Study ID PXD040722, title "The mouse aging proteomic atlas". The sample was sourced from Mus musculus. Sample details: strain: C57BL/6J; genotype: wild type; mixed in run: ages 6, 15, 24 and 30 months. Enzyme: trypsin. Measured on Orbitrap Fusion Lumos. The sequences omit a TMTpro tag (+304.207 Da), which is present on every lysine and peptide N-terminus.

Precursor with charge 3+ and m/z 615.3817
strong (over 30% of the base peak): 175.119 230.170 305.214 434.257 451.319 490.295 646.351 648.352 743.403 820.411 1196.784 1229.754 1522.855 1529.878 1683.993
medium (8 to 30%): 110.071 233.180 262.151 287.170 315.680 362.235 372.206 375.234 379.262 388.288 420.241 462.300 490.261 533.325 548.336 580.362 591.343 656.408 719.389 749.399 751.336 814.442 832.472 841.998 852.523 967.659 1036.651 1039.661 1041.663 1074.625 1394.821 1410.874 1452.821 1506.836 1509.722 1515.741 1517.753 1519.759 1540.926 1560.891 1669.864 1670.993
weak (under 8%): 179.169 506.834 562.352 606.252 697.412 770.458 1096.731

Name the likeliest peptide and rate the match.
- EVDALKEK, 99%

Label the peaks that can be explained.
451.319,y(1)
580.362,y(2)
506.834,y(3)++
1196.784,y(5)
656.408,y(6)++
1410.874,y(7)
434.257,b(1)
533.325,b(2)
648.352,b(3)
719.389,b(4)
832.472,b(5)
697.412,b(7)++
562.352,y(2)-H2O
305.214,intact tag

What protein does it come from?
Filamin A-interacting protein 1-like (Filip1l, Q6P6L0), residues 716 to 723.